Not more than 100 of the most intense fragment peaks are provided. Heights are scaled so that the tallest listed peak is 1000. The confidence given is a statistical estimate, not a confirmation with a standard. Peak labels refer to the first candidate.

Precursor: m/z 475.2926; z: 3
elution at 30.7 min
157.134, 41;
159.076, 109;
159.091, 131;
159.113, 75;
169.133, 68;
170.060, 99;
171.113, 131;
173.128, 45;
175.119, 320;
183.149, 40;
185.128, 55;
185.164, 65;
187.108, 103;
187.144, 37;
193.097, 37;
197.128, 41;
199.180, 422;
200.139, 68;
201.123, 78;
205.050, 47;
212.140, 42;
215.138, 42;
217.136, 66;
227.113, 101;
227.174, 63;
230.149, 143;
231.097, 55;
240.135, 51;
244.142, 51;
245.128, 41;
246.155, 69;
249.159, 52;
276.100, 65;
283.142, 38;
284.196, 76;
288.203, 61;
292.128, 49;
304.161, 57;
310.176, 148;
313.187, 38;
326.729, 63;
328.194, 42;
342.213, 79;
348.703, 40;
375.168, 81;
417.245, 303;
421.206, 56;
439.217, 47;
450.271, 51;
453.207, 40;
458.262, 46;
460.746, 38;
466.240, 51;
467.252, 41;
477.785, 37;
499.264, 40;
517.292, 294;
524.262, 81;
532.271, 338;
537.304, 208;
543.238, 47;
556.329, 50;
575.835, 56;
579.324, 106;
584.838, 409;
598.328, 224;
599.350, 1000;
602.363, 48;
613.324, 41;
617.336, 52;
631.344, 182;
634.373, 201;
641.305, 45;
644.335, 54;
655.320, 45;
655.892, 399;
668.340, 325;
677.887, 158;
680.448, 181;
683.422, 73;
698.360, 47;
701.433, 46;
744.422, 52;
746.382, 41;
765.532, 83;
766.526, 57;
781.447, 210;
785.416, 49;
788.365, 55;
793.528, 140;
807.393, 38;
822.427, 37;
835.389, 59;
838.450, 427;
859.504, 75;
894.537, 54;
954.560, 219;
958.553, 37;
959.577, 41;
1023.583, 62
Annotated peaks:
y(1)+ +R 175.119
y(2)+ +E 304.161
y(3)+ +L 417.245
y(4)+ +D 532.271
y(5)+ +V 631.344
y(6)+ +L 744.422
y(8)+ +PL 954.560
y(8)++ 477.785
y(10)++ +SR 599.350
y(11)++ +I 655.892
b(2)+ +LI 227.174
b(6)+ 680.448
b(7)+ +L 793.528
y(5)-H2O+ 613.324
a(2)+ 199.180
a(7)+ 765.532
Putative IDs: {"LISRPLLVDLER": "99%"}
Chemical formula: C64H114N18O18
Theoretical neutral mass: 1422.8558 Da
Precursor error: +0.1 ppm
Bond coverage: 9 of 11
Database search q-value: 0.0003

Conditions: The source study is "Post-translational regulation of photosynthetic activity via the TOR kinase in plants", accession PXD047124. Source species: Nicotiana benthamiana. Protein cleavage by trypsin. Setup: Q Exactive, HCD.